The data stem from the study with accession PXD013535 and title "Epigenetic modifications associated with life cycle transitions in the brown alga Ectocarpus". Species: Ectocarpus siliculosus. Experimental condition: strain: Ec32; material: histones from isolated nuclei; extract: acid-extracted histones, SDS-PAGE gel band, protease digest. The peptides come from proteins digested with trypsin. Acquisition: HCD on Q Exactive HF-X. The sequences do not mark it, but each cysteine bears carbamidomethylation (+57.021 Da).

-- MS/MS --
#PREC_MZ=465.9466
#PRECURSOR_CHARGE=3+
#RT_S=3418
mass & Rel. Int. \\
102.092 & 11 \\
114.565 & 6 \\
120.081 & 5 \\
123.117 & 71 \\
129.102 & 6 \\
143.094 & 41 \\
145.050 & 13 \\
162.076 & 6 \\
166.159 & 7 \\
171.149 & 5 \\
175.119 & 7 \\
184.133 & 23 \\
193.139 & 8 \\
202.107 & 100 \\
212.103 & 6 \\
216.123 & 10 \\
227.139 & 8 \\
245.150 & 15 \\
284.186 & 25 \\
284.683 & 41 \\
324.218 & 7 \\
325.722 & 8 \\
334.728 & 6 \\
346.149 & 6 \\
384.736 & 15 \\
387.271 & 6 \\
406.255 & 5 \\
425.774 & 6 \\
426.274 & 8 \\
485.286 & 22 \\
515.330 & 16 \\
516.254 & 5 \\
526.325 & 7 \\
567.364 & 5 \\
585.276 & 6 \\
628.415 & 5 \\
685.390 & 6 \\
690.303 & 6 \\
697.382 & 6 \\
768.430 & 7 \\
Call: RMVVPNALQVIR
ID confidence: probable
Modified residues: none; Matched intensity: 7%; Bonds covered: 5 of 11; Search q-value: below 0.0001; Source protein: 60S ribosomal protein L13a (Esi_0008_0066, D7G6W9); Location: 116-127; Stretches of unproven order: R1-N6, V10-I11
Ions assigned:
175.119 → y1
387.271 → y3
515.330 → y4
628.415 → y5
697.382 → b6